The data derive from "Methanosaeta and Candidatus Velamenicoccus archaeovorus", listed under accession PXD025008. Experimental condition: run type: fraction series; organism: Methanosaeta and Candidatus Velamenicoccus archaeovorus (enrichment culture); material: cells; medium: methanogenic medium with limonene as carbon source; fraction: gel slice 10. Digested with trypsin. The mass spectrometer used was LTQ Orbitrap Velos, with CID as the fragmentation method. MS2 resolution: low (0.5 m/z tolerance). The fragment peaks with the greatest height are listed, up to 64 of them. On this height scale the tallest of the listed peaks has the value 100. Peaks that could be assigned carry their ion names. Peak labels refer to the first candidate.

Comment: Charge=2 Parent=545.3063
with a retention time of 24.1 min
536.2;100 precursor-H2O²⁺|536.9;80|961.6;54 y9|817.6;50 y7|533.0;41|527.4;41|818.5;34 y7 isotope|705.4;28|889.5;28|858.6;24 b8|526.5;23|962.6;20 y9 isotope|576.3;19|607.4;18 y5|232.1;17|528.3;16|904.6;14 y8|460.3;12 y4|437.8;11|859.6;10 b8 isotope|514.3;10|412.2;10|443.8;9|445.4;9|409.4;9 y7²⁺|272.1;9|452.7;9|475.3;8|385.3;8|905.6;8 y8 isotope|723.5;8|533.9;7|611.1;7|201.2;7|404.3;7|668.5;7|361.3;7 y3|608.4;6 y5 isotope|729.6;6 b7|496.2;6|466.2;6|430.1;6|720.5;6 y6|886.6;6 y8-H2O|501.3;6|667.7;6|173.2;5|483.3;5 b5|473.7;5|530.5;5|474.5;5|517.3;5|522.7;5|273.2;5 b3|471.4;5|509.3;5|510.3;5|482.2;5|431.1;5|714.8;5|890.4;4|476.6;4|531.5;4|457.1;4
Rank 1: KGSPLFVEGR
Certainty: confident
Alternatives: -
Modified residues: none
Mass error: +0.2 ppm
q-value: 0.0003
Observed mass: 1088.598 Da